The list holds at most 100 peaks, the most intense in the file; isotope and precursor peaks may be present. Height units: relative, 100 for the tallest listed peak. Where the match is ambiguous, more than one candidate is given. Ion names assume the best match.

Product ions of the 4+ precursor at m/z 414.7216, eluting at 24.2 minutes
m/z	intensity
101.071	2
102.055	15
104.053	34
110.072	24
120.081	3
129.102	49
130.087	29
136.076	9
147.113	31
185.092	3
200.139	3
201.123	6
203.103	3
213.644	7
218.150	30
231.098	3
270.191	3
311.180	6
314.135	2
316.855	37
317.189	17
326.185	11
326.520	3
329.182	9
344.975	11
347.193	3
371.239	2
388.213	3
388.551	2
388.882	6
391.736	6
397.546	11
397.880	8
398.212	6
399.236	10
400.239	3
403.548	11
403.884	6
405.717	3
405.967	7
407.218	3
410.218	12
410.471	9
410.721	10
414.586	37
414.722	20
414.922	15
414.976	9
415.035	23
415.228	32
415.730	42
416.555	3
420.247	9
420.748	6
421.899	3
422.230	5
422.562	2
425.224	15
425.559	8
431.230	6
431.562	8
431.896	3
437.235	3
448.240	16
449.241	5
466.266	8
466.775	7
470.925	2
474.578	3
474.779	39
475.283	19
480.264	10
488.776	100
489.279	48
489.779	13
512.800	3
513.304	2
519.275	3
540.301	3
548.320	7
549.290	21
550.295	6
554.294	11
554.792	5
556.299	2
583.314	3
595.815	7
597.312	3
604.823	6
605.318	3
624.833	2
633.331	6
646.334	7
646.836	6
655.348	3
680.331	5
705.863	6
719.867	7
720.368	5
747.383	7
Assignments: 102.055: imm(E); 104.053: imm(M); 110.072: imm(H); 129.102: y1-H2O; 130.087: y1-NH3; 147.113: y1; 185.092: internal TT-H2O; 200.139: y2-H2O; 201.123: y2-NH3; 203.103: internal TT; 218.150: y2; 231.098: internal TE; 270.191: b2; 326.185: b8^3; 326.520: b8^3 M+1; 329.182: y3-H2O; 347.193: y3; 371.239: a3; 391.736: b6^2; 399.236: b3; 400.239: b3 M+1; 403.548: b10^3; 403.884: b10^3 M+1; 410.218: parent-H2O^4; 410.471: parent-NH3^4; 410.721: parent-NH3^4 M+1; 414.722: parent^4; 414.976: parent^4 M+1; 420.247: b7^2; 420.748: b7^2 M+1; 437.235: b11^3; 448.240: y4; 449.241: y4 M+1; 480.264: b8-NH3^2; 488.776: b8^2; 489.279: b8^2 M+1; 489.779: b8^2 M+2; 549.290: y5; 550.295: y5 M+1; 554.294: b9^2; 554.792: b9^2 M+1; 595.815: b10-H2O^2; 604.823: b10^2; 646.334: b11-H2O^2; 646.836: b11-H2O^2 M+1; 655.348: b11^2; 680.331: y6; 719.867: b12^2; 720.368: b12^2 M+1
Peptide: RLEINRGHMTTEAK
How sure: 0.99
Competing matches: none
Calculated mass: 1654.8573 Da
Error: -0.0 ppm
Share of listed intensity explained: 58%
Bond coverage: 10 of 13
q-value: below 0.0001
Observed mass: 1654.857 Da

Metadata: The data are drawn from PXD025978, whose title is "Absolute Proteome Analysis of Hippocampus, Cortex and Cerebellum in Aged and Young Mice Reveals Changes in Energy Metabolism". Sample species: Mus musculus. The protein sample was treated with trypsin for digestion. Recorded with HCD fragmentation (instrument: Q Exactive HF).